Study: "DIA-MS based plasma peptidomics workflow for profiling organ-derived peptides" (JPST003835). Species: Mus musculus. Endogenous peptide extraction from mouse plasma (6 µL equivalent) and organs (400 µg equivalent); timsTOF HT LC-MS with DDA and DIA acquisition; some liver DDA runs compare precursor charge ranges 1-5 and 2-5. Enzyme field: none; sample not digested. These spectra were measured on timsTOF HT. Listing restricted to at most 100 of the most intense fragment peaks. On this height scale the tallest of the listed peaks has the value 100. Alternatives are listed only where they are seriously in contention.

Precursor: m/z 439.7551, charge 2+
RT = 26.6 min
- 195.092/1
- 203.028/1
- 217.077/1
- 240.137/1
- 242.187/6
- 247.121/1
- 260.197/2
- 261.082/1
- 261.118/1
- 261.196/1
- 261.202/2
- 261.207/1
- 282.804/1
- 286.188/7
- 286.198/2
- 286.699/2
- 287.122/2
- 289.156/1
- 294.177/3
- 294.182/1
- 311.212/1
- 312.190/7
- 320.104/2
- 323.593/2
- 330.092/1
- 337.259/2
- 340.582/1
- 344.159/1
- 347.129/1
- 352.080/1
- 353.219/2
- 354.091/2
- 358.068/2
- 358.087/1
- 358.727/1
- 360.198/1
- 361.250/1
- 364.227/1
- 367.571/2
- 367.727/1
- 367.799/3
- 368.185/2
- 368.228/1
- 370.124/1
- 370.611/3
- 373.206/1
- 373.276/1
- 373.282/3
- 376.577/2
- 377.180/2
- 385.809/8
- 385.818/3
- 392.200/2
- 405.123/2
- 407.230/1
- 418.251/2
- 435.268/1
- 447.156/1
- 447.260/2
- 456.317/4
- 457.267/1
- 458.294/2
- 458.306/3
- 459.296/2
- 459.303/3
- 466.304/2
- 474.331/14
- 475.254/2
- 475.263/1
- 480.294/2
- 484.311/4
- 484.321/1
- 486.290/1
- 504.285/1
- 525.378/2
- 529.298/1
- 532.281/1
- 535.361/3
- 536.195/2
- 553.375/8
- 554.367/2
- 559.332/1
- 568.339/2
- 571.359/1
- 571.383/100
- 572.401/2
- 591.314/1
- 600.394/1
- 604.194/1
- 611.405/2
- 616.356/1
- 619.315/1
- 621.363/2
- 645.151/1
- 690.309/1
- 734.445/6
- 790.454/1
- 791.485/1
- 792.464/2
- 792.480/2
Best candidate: SGYPTLKI (prob. 50%); or SGYPTIKI (prob. 50%)
Matched peaks (best match):
242.187  y2-H2O
260.197  y2
286.198  y5^2+
358.727  y6-H2O^2+
367.727  y6^2+
373.282  y3
456.317  y4-H2O
474.331  y4
475.254  int YPTL
553.375  y5-H2O
571.383  y5
591.314  a6
619.315  b6
734.445  y6